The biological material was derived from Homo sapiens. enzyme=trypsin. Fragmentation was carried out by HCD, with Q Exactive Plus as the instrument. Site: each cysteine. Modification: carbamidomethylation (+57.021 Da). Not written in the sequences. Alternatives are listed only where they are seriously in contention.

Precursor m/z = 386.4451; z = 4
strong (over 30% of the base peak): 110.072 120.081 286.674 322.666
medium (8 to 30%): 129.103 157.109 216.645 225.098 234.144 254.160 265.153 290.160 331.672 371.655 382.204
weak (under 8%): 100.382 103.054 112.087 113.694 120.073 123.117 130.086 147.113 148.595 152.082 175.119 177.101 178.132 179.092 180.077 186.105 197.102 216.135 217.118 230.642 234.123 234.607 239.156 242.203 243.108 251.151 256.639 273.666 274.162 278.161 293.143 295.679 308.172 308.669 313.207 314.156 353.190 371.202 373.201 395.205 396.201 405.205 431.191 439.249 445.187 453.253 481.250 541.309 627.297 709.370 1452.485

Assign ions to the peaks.
- 147.113: y1
- 234.144: y2
- 371.202: y3
- 186.105: y3^2
- 541.309: y5
- 313.207: b2
- 157.109: b2^2
- 230.642: b3^2
- 371.655: b5^2
- 445.187: b6^2
- 129.103: y1-H2O
- 130.086: y1-NH3
- 216.135: y2-H2O
- 217.118: y2-NH3
- 353.190: y3-H2O
- 177.101: y3-H2O^2
- 148.595: b2-NH3^2
- 265.153: b4-H3PO4^2
- 322.666: b5-H3PO4^2
- 396.201: b6-H3PO4^2
- 481.250: b8-H3PO4^2
- 197.102: int(HS-CO)
- 225.098: int(HS)
- 251.151: int(LH)
- 308.172: int(GLH)
- 395.205: int(GLHS)
- 110.072: H immonium
- 112.087: R-NH3 immonium
- 120.081: F immonium

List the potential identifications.
RRFS[Phospho]DFLGLHSK (0.99)

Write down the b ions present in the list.
b2, b3, b5 and b6.

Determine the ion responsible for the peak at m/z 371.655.
Ion: b5^2. m/z: 371.655. Corresponds to the first 5 residues (RRFSD), charge 2+.

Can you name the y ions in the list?
y1, y2, y3 and y5.